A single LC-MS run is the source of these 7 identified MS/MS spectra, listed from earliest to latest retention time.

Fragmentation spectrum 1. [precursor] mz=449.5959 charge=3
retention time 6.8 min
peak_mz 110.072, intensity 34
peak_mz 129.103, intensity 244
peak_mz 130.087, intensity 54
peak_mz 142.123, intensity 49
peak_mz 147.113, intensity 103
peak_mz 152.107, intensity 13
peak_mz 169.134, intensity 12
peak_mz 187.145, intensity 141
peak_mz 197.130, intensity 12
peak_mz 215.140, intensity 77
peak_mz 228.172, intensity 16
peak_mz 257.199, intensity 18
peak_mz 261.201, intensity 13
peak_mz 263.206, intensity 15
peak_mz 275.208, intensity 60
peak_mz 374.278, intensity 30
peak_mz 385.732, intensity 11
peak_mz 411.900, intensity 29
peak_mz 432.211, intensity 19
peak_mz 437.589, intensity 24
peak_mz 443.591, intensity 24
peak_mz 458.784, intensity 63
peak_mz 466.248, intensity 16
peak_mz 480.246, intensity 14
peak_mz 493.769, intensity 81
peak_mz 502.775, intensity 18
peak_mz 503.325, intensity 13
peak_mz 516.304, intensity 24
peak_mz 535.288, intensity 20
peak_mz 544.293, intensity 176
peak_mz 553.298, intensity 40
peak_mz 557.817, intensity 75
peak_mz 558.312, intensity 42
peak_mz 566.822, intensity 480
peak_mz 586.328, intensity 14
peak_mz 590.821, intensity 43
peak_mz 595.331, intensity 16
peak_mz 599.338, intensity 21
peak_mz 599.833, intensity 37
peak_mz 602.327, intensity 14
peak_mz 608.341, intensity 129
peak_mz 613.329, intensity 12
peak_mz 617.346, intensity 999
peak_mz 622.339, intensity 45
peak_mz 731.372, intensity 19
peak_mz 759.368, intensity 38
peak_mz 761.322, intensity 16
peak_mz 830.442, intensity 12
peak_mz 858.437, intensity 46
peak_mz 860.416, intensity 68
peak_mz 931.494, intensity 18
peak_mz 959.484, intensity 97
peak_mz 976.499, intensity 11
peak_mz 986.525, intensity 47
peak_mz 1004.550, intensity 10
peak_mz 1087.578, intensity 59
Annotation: 147.113 -> y1; 275.208 -> y2; 374.278 -> y3; 503.325 -> y4; 458.784 -> y7++; 516.304 -> y8++; 566.822 -> y9++; 617.346 -> y10++; 411.900 -> y10+++; 215.140 -> b2; 129.103 -> y1-H2O; 130.087 -> y1-NH3; 257.199 -> y2-H2O; 557.817 -> y9-H2O++; 558.312 -> y9-NH3++; 608.341 -> y10-H2O++; 197.130 -> b2-H2O; 187.145 -> a2; 443.591 -> precursor-H2O+++; 228.172 -> internal-VK
First choice: ITTDRKEEVKK
Chance of being right: 0.99
Error: +6.9 ppm; Cleavages seen: 8 of 10; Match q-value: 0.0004; Protein match: Threonine--tRNA ligase (thrS, Q6M057); Residues: 135-145; Protein's organism: Methanococcus maripaludis; Order not fixed by the main ion series: R5-E7

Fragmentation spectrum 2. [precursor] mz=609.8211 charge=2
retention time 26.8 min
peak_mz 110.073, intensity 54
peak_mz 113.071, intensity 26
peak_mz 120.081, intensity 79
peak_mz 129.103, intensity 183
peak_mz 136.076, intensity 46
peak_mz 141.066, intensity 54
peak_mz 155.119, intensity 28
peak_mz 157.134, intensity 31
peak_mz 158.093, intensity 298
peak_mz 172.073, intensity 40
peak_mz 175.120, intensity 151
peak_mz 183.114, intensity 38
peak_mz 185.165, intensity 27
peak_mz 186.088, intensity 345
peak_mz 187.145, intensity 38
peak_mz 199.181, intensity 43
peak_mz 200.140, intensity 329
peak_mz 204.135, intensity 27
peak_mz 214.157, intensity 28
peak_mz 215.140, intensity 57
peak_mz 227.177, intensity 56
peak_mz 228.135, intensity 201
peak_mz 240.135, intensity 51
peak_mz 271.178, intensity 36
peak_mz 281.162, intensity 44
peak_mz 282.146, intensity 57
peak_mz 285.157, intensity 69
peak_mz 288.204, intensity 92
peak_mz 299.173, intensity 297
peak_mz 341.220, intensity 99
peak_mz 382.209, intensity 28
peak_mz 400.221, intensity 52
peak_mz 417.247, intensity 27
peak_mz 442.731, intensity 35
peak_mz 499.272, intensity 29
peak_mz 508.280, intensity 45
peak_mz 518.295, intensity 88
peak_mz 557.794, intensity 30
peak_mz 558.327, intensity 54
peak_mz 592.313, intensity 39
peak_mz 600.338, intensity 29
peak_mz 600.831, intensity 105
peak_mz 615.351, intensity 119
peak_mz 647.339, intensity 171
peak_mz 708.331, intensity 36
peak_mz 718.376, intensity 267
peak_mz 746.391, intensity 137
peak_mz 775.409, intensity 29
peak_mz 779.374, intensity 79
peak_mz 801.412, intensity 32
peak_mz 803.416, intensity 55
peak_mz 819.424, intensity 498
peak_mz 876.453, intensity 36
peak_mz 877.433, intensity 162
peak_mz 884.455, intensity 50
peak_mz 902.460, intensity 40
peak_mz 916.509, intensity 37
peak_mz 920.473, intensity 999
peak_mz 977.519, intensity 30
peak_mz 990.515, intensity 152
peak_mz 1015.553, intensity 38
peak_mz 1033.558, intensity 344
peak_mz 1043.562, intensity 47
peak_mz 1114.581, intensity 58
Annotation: 175.120 -> y1; 288.204 -> y2; 417.247 -> y3; 518.295 -> y4; 647.339 -> y5; 718.376 -> y6; 819.424 -> y7; 920.473 -> y8; 1033.558 -> y9; 186.088 -> b2; 299.173 -> b3; 400.221 -> b4; 801.412 -> y7-H2O; 902.460 -> y8-H2O; 1015.553 -> y9-H2O; 508.280 -> y9-H2O++; 281.162 -> b3-H2O; 282.146 -> b3-NH3; 382.209 -> b4-H2O; 158.093 -> a2; 271.178 -> a3; 187.145 -> internal-LT-CO; 215.140 -> internal-LT
First choice: NALTTAETELR
Chance of being right: 0.99
Error: +2.0 ppm; Cleavages seen: 9 of 10; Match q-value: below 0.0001; Protein match: Peptidase, M16 family, putative (DVU_2379, Q729H2); Residues: 397-407; Protein's organism: Nitratidesulfovibrio vulgaris; Order not fixed by the main ion series: N1-A2

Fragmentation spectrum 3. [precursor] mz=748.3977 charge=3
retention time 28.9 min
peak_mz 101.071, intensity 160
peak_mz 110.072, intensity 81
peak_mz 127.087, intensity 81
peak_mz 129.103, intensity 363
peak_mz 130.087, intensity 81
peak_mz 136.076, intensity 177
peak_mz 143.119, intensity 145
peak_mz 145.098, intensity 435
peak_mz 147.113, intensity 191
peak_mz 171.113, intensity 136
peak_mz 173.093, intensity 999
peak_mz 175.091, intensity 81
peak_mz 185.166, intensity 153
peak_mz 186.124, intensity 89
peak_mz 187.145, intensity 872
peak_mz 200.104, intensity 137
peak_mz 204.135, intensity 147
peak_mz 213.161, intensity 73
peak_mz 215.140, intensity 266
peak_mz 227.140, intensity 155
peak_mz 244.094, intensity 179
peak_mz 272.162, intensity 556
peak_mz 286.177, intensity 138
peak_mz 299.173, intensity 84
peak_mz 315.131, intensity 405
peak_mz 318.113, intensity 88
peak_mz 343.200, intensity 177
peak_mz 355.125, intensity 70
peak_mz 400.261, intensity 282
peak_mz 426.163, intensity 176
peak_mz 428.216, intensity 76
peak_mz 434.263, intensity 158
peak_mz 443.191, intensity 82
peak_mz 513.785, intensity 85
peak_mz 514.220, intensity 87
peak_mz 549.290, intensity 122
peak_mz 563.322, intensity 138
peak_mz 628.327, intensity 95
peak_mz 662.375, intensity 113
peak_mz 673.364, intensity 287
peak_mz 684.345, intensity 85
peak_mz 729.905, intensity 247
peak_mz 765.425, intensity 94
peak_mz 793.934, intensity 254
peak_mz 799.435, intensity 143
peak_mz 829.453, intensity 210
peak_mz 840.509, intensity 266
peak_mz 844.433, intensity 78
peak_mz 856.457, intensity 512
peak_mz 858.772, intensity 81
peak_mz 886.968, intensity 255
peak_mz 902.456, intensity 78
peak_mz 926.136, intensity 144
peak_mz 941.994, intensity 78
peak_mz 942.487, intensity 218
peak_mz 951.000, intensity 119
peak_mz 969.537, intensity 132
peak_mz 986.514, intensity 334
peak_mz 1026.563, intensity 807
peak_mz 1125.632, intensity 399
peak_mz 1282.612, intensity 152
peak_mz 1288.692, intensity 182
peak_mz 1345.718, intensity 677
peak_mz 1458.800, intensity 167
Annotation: 147.113 -> y1; 434.263 -> y4; 549.290 -> y5; 662.375 -> y6; 799.435 -> y7; 856.457 -> y8; 969.537 -> y9; 1026.563 -> y10; 513.785 -> y10++; 1125.632 -> y11; 563.322 -> y11++; 1288.692 -> y12; 1345.718 -> y13; 673.364 -> y13++; 1458.800 -> y14; 729.905 -> y14++; 765.425 -> y15++; 793.934 -> y16++; 829.453 -> y17++; 886.968 -> y18++; 951.000 -> y19++; 986.514 -> y20++; 173.093 -> b2; 272.162 -> b3; 343.200 -> b4; 129.103 -> y1-H2O; 130.087 -> y1-NH3; 941.994 -> y19-H2O++; 942.487 -> y19-NH3++; 145.098 -> a2; 143.119 -> internal-AV-CO; 171.113 -> internal-AV; 200.104 -> internal-AQ; 244.094 -> internal-QD; 299.173 -> internal-VAQ; 315.131 -> internal-AQD; 101.071 -> imm Q; 110.072 -> imm H; 136.076 -> imm Y
First choice: TAVAQDAGAIGYVGIGHIDTSVK
Chance of being right: 0.99
Error: +5.3 ppm; Cleavages seen: 19 of 22; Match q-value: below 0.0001; Protein match: Phosphate-binding protein (DVU_2667, Q728D6); Residues: 207-229; Protein's organism: Nitratidesulfovibrio vulgaris; Order not fixed by the main ion series: T1-A2, T20-V22

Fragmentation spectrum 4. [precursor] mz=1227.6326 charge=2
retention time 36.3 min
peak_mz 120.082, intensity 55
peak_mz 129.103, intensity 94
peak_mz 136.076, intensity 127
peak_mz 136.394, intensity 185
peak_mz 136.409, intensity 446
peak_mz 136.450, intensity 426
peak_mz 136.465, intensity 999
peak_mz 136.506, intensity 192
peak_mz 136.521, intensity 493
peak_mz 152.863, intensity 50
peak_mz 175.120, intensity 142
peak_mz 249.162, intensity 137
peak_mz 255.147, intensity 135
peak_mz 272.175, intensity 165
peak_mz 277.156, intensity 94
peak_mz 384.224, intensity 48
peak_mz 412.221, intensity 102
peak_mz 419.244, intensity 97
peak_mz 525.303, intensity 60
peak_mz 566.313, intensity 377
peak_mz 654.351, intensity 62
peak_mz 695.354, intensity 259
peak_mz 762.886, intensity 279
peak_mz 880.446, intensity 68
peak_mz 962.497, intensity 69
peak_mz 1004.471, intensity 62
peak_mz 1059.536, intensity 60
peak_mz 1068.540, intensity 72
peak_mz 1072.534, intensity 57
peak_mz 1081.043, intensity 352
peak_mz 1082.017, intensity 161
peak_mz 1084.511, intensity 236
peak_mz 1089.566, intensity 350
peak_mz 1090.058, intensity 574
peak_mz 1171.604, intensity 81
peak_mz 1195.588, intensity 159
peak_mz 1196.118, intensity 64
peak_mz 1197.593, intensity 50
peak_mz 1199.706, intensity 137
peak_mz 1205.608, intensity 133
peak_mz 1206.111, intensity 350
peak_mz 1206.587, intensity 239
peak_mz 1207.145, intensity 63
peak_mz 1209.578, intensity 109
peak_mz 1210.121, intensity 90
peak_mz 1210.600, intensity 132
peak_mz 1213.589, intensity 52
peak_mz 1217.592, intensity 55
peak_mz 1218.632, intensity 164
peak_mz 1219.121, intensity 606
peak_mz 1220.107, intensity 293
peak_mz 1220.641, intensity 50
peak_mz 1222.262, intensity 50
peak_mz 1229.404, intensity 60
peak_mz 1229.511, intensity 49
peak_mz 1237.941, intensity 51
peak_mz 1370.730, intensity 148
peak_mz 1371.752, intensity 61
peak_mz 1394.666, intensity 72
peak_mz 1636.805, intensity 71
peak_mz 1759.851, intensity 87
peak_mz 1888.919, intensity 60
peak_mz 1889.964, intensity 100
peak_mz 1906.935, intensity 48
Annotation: 175.120 -> y1; 272.175 -> y2; 419.244 -> y3; 566.313 -> y4; 695.354 -> y5; 1084.511 -> y8; 762.886 -> y12++; 1089.566 -> y19++; 277.156 -> b2; 1370.730 -> b13; 880.446 -> b16++; 1888.919 -> b17; 255.147 -> y2-NH3; 1394.666 -> y11-NH3; 1636.805 -> y13-NH3; 1081.043 -> y19-NH3++; 1197.593 -> b12-NH3; 249.162 -> a2; 1218.632 -> precursor-H2O++; 1219.121 -> precursor-NH3++; 412.221 -> internal-PGTGV; 525.303 -> internal-PGTGVI; 120.082 -> imm F; 136.076 -> imm Y; 1090.058 -> y19++ 13C
First choice: LYPGTGVIEINGRPYEEFFPR
Chance of being right: 0.90
Error: +5.2 ppm; Cleavages seen: 8 of 20; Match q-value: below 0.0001; Protein match: Small ribosomal subunit protein uS9 (rpsI, Q728T3); Residues: 21-41; Protein's organism: Nitratidesulfovibrio vulgaris; Order not fixed by the main ion series: L1-Y2, P3-E9, I10-R13, P14-E16

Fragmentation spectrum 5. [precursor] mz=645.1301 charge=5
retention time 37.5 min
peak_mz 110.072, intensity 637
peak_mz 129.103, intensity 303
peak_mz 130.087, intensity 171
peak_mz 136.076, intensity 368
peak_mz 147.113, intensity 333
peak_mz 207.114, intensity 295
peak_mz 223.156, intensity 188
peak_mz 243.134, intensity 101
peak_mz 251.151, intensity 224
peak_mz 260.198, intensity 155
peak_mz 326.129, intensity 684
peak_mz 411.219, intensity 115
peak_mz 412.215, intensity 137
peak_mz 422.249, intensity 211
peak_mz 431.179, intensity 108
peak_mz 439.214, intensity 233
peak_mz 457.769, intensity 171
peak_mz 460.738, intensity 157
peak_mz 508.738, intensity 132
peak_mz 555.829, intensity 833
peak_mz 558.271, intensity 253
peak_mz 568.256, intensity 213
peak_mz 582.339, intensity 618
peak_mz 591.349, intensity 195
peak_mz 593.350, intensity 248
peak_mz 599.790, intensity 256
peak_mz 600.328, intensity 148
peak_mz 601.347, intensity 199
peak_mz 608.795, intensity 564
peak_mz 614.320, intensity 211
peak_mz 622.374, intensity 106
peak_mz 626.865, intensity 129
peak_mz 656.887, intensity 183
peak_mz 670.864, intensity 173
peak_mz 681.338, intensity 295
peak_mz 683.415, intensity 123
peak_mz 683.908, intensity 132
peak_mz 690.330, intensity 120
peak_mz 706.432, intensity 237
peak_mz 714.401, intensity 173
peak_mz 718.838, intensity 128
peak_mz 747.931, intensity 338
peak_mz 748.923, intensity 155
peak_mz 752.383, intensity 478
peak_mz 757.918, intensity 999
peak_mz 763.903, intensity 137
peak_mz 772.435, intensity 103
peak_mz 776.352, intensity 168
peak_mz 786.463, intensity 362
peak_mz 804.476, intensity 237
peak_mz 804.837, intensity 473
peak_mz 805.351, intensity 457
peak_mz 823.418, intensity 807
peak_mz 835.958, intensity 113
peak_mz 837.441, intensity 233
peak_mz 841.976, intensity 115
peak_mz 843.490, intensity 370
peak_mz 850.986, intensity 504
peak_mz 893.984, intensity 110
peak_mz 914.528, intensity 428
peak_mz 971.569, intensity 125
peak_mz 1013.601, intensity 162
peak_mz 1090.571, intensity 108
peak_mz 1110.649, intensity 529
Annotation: 147.113 -> y1; 772.435 -> y6; 971.569 -> y8; 656.887 -> y11++; 714.401 -> y12++; 757.918 -> y13++; 835.958 -> y15++; 251.151 -> b2; 508.738 -> b8++; 558.271 -> b9++; 608.795 -> b10++; 690.330 -> b11++; 718.838 -> b12++; 776.352 -> b13++; 129.103 -> y1-H2O; 130.087 -> y1-NH3; 599.790 -> b10-H2O++; 223.156 -> a2; 431.179 -> internal-SDID; 110.072 -> imm H; 136.076 -> imm Y
First choice: HIDTDRFMVTYGDGVSDIDIAKLVEFHK
Chance of being right: 0.90
Error: +8.6 ppm; Cleavages seen: 13 of 27; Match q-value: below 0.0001; Protein match: Glucose-1-phosphate cytidylyl-transferase (DVU_0072, Q72FZ1); Residues: 117-144; Protein's organism: Nitratidesulfovibrio vulgaris; Order not fixed by the main ion series: H1-I2, D3-M8, G14-V15, I18-I20, A21-K22, L23-H27
Another precursor seems to contribute: MGHIELAAPVAHIWFLK (3+), giving 260.198 -> y2; 326.129 -> b3; 439.214 -> b4; 568.256 -> b5; 593.350 -> y4; 681.338 -> b6; 706.432 -> y5; 752.383 -> b7; 823.418 -> b8; 843.490 -> y6; 914.528 -> y7; 1013.601 -> y8; 1090.571 -> b11; 1110.649 -> y9

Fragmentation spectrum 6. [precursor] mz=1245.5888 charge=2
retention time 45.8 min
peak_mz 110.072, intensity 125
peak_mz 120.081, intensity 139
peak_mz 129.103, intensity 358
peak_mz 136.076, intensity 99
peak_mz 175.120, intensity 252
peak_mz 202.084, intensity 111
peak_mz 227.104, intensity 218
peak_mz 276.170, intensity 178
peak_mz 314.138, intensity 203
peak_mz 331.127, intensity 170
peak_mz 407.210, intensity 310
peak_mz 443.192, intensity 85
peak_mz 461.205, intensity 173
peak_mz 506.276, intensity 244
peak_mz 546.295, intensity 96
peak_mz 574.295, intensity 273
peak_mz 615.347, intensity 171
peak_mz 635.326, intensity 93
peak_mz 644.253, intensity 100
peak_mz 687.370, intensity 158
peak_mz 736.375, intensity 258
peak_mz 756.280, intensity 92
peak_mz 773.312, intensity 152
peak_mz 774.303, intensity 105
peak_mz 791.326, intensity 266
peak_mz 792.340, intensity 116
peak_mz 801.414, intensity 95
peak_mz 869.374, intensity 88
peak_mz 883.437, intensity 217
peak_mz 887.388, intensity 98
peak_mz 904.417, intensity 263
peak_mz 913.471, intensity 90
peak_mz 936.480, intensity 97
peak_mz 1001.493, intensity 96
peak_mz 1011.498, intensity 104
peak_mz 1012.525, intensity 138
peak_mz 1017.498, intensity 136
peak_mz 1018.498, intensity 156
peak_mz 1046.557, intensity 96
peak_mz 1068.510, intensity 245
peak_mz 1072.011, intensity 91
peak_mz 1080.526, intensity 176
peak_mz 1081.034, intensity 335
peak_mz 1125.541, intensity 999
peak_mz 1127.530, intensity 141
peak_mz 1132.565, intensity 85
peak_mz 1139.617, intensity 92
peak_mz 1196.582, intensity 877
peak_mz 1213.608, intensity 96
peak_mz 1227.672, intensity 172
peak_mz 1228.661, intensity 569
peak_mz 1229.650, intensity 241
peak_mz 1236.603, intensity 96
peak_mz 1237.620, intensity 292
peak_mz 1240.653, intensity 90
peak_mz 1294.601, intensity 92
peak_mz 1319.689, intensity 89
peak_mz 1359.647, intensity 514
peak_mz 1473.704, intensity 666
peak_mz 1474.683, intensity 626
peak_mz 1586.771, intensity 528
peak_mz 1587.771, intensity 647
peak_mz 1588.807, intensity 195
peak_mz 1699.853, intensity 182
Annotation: 175.120 -> y1; 276.170 -> y2; 407.210 -> y3; 506.276 -> y4; 635.326 -> y5; 736.375 -> y6; 883.437 -> y7; 1011.498 -> y8; 1068.510 -> y9; 1125.541 -> y10; 1196.582 -> y11; 1359.647 -> y12; 1473.704 -> y13; 1586.771 -> y14; 1699.853 -> y15; 1080.526 -> y19++; 202.084 -> b2; 331.127 -> b3; 644.253 -> b6; 791.326 -> b7; 904.417 -> b8; 1017.498 -> b9; 1294.601 -> b11; 1072.011 -> y19-NH3++; 773.312 -> b7-H2O; 774.303 -> b7-NH3; 887.388 -> b8-NH3; 1236.603 -> precursor-H2O++; 227.104 -> internal-EP; 314.138 -> internal-PES; 461.205 -> internal-PESF; 574.295 -> internal-PESFI; 120.081 -> imm F; 136.076 -> imm Y; 1018.498 -> b9 13C; 1081.034 -> y19++ 13C; 1587.771 -> y14 13C
First choice: SNEPESFILNYAGGQFTEVMTR
Chance of being right: 0.99
Error: +3.9 ppm; Cleavages seen: 18 of 21; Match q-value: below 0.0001; Protein match: FG-GAP repeat protein (DVU_3190, Q725K4); Residues: 282-303; Protein's organism: Nitratidesulfovibrio vulgaris; Order not fixed by the main ion series: S1-N2, P4-S6

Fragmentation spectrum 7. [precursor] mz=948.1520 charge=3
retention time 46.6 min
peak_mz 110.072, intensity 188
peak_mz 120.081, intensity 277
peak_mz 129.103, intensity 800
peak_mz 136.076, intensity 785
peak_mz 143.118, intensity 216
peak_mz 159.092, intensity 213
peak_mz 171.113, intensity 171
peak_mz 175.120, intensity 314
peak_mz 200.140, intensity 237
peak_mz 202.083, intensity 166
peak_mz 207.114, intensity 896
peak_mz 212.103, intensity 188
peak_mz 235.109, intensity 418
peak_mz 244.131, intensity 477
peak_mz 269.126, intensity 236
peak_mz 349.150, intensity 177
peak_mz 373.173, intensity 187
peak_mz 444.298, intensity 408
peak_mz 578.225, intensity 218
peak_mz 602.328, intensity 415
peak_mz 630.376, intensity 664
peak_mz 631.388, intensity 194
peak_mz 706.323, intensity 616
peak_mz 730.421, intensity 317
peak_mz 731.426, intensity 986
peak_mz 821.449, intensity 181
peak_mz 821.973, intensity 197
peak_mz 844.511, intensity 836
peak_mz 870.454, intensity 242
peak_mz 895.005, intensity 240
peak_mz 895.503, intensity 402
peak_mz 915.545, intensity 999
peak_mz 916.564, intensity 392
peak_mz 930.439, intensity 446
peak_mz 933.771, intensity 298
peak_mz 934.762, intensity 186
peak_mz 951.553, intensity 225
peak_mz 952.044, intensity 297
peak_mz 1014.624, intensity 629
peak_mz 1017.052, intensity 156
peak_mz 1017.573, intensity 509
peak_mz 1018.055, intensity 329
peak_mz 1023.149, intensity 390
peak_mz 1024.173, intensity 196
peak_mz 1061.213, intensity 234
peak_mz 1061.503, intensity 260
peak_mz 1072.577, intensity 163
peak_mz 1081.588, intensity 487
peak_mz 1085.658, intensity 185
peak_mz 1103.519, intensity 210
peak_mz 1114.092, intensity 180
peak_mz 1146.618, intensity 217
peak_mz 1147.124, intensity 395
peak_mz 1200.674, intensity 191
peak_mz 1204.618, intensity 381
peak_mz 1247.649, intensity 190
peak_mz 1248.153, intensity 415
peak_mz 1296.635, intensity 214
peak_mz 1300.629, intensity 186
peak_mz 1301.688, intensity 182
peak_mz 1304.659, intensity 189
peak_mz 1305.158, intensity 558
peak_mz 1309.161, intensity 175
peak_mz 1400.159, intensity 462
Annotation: 602.328 -> y6; 730.421 -> y7; 1200.674 -> y11; 821.449 -> y15++; 895.005 -> y16++; 951.553 -> y17++; 1017.052 -> y18++; 1146.618 -> y20++; 1247.649 -> y22++; 1304.659 -> y23++; 235.109 -> b2; 349.150 -> b3; 129.103 -> y1-H2O; 1072.577 -> y19-NH3++; 207.114 -> a2; 120.081 -> imm F; 136.076 -> imm Y; 895.503 -> y16++ 13C; 1147.124 -> y20++ 13C; 1248.153 -> y22++ 13C; 1305.158 -> y23++ 13C
First choice: AYNSDMQMLFAEKIEDLIKGGNNIK
Chance of being right: 0.90
Error: +10.6 ppm; Cleavages seen: 10 of 24; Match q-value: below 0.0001; Protein match: DNA repair and recombination protein RadA (radA, P0CW59); Residues: 182-206; Protein's organism: Methanococcus maripaludis; Order not fixed by the main ion series: A1-Y2, S4-D5, M6-Q7, A11-I14, E15-I18, G20-K25

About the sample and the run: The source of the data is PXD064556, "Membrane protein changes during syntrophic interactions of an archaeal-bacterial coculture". Species in the dataset: Nitratidesulfovibrio vulgaris str. Hildenborough and Methanococcus maripaludis S2. Experimental condition: material: whole cells; medium: CCMA medium, anaerobic, 37 °C; time: stationary phase. Proteolytic enzyme: trypsin. Acquired on Orbitrap Exploris 480 with HCD.